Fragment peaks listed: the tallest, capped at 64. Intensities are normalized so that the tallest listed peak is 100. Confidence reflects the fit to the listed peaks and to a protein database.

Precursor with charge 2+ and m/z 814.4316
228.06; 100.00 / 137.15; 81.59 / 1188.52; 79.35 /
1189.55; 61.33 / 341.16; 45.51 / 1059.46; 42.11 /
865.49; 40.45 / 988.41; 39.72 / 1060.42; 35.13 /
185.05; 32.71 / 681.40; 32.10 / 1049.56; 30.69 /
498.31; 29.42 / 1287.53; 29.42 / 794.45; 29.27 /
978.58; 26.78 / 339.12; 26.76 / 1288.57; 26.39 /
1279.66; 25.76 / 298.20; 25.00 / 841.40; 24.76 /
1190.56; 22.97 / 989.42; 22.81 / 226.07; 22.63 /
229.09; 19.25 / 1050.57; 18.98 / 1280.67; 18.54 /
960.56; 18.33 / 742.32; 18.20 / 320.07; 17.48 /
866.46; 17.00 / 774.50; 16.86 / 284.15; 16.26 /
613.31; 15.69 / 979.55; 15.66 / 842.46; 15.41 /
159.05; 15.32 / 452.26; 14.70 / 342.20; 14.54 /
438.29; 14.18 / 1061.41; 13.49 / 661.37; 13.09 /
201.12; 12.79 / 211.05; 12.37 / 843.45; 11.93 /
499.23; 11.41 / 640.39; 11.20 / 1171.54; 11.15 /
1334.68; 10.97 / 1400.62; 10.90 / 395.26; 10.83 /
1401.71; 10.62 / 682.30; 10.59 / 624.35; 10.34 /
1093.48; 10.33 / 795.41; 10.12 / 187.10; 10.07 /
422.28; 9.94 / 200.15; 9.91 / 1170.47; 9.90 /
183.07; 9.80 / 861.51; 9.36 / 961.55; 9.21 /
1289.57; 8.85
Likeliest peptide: LNLVEAFVEDAELR(+10) - 0.99
Calculated monoisotopic mass: 1626.8493 Da | Precursor error: -0.4 ppm | Share of listed intensity explained: 50% | Bonds covered: 11 of 13 | From protein: DNA mismatch repair protein Msh2 (MSH2, P43246) | Protein positions: 360-373 | Precursor neutral mass: 1626.849 Da | Order not fixed by the main ion series: L1-N2, A11-E12
Peak labels: 185.05 [y1]; 200.15 [a2]; 211.05 [b2-NH3]; 228.06 [b2]; 298.20 [y2]; 341.16 [b3]; 422.28 [b4-H2O]; 498.31 [y4]; 499.23 [y4 13C]; 613.31 [y5]; 640.39 [b6]; 742.32 [y6]; 841.40 [y7]; 842.46 [y7 13C]; 988.41 [y8]; 989.42 [y8 13C]; 1059.46 [y9]; 1060.42 [y9 13C]; 1170.47 [y10-H2O]; 1188.52 [y10]; 1189.55 [y10 13C]; 1287.53 [y11]; 1288.57 [y11 13C]; 1400.62 [y12]; 1401.71 [y12 13C]

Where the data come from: The origin of the sample is Homo sapiens. Instrument of acquisition: Orbitrap Fusion. Fragment masses are of low resolution, good to about 0.5 m/z.